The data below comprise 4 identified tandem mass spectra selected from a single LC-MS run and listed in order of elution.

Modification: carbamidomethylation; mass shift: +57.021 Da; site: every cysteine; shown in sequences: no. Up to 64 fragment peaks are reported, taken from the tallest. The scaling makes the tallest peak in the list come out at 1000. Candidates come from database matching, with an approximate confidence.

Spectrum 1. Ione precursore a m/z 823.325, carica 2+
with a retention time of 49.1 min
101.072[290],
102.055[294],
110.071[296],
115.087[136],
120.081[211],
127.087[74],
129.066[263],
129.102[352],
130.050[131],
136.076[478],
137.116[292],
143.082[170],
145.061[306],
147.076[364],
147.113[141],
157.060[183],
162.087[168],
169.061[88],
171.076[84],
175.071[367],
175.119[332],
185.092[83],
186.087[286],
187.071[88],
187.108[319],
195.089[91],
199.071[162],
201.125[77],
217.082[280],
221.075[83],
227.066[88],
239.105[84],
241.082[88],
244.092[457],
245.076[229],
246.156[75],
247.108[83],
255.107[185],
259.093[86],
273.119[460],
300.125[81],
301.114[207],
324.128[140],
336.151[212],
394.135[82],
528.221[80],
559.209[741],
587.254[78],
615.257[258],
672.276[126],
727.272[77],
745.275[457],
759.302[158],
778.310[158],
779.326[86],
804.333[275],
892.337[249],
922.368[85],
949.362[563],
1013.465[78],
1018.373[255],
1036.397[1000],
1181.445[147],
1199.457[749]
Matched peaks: 221.075 = y2 +SD, 559.209 = y6, 745.275 = y8 +GQ(deam), 892.337 = y9 +F, 949.362 = y10 +G, 1036.397 = y11 +S, 1199.457 = y12 +Y, 175.071 = b2 +SS, 727.272 = y8-H2O, 1018.373 = y11-H2O, 1181.445 = y12-H2O, 157.060 = b2-H2O, 244.092 = b3-H2O, 301.114 = b4-H2O, 147.076 = a2, 145.061 = internal-SG, 186.087 = internal-GQ, 187.071 = internal-GQ(deam), 195.089 = internal-HG, 255.107 = internal-SGQ-H2O, 273.119 = internal-SGQ, 324.128 = internal-GQ(deam)H, 101.072 = imm Q, 110.071 = imm H, 120.081 = imm F, 136.076 = imm Y
Top candidate: SSSGQYSGFGQ(deam)HGSGSD
Estimated probability: 0.99
Calculated monoisotopic mass: 1644.6288 Da; Organism: Homo sapiens; Residues the ladder does not order: S3-Q5, G10-Q11, H12-G15, S16-D17

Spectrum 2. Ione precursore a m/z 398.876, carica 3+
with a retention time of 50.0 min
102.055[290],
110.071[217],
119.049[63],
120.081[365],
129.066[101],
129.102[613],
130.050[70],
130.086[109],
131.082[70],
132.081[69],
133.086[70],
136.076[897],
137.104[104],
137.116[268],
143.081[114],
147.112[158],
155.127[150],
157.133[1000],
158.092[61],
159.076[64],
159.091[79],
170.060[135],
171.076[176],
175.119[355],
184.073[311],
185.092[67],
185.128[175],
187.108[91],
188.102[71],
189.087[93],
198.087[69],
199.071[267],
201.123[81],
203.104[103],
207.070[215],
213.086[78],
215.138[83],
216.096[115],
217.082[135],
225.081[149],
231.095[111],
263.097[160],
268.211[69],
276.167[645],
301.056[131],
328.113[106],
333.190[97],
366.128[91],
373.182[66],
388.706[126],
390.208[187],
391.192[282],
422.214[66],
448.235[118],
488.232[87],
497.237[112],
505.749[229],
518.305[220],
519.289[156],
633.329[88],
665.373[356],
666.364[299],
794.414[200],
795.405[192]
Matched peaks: 175.119 = y1 +R, 276.167 = y2 +T, 390.208 = y3 +N, 518.305 = y4 +K, 665.373 = y5 +F, 333.190 = y5++, 794.414 = y6 +E, 448.235 = y7++ +T, 505.749 = y8++ +N(deam), 185.128 = b2 +AI, 158.092 = y1-NH3, 373.182 = y3-NH3, 388.706 = y6-H2O++, 497.237 = y8-NH3++, 157.133 = a2, 102.055 = imm E, 120.081 = imm F
Top candidate: AIN(deam)TEFKNTR
Estimated probability: 0.99
Calculated monoisotopic mass: 1193.6041 Da; Organism: Homo sapiens; Residues the ladder does not order: A1-I2

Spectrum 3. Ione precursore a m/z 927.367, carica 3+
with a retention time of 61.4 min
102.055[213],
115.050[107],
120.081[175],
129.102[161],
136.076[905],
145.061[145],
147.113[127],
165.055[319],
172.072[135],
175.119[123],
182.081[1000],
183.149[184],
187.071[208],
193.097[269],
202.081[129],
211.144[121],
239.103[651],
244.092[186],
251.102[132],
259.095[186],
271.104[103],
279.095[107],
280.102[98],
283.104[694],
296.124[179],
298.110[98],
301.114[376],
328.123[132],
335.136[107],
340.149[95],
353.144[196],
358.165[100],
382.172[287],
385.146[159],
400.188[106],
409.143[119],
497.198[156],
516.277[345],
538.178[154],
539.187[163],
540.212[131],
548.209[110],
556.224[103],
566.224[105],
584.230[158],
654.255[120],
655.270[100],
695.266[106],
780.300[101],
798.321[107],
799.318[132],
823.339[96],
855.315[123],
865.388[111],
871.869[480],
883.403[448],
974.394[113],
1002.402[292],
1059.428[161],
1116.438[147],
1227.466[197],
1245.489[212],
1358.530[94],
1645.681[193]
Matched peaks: 182.081 = y1 +Y, 239.103 = y2 +G, 296.124 = y3 +G, 353.144 = y4 +G, 497.198 = y6 +GS, 584.230 = y7 +S, 655.270 = y8 +A, 115.050 = b2 +GG, 202.081 = b3 +S, 540.212 = b7, 654.255 = b9 +GG, 798.321 = b11 +GS, 1002.402 = b13 +GF, 1059.428 = b14 +G, 1116.438 = b15 +G, 1245.489 = b16 +E, 695.266 = b18++ +SG, 335.136 = y4-H2O, 566.224 = y7-H2O, 298.110 = b5-H2O, 385.146 = b6-H2O, 780.300 = b11-H2O, 1227.466 = b16-H2O, 145.061 = internal-GS, 172.072 = internal-GGG, 187.071 = internal-GE, 244.092 = internal-GGE, 251.102 = internal-SY, 301.114 = internal-GGGE, 102.055 = imm E, 120.081 = imm F, 136.076 = imm Y
Top candidate: GGSGGSHGGGSGFGGESGGSYGGGEEASGSGGGY
Estimated probability: 0.99
Calculated monoisotopic mass: 2779.0615 Da; Organism: Homo sapiens; Residues the ladder does not order: G4-H7, G10-S11, G12-F13, S17-G18, G19-E26, G29-S30

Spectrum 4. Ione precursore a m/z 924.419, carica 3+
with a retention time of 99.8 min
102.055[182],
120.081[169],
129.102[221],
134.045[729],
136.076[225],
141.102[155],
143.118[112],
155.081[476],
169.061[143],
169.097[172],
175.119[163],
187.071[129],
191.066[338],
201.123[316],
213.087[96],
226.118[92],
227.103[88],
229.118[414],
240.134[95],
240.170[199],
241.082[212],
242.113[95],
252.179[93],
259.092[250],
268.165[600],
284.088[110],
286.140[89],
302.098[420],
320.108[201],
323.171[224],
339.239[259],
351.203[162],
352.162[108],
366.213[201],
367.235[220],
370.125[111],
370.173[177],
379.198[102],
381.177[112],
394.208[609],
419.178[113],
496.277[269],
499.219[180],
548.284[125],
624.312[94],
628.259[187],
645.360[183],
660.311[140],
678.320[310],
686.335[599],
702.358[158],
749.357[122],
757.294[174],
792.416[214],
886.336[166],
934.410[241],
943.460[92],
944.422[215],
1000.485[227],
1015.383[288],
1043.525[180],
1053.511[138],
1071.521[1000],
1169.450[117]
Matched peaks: 134.045 = y1 +D, 191.066 = y2 +G, 320.108 = y3 +E, 419.178 = y4 +V, 686.335 = y7 +PGL, 944.422 = y9 +EE, 169.097 = b2 +AP, 323.171 = b4 +PG, 394.208 = b5 +A, 548.284 = b7 +PG, 702.358 = b9 +PG, 943.460 = b12 +PGS, 1000.485 = b13 +G, 1071.521 = b14 +A, 302.098 = y3-H2O, 1053.511 = b14-H2O, 141.102 = a2, 366.213 = a5, 1043.525 = a14, 226.118 = internal-PGA, 242.113 = internal-PGS, 268.165 = internal-PGL, 286.140 = internal-VEG, 367.235 = internal-PGLV, 370.173 = internal-PGSQ, 496.277 = internal-PGLVE, 628.259 = internal-PGSQEE, 102.055 = imm E
Top candidate: APPGAPGPGPGSGAPGSQEEEEEPGLVEGD
Estimated probability: 0.90
Calculated monoisotopic mass: 2770.2206 Da; Organism: Homo sapiens; Residues the ladder does not order: A1-P2, P3-G4, P6-G7, P8-G9, P10-S12, P15-E21, P24-L26

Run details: Source species: Homo sapiens. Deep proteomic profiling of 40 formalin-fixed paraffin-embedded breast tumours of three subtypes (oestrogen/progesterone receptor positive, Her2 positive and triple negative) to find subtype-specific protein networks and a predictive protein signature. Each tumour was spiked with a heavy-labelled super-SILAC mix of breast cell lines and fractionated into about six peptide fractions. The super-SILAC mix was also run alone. The sample: material: breast tumour tissue (FFPE) spiked with super-SILAC mix. Note that fragmentation was by HCD.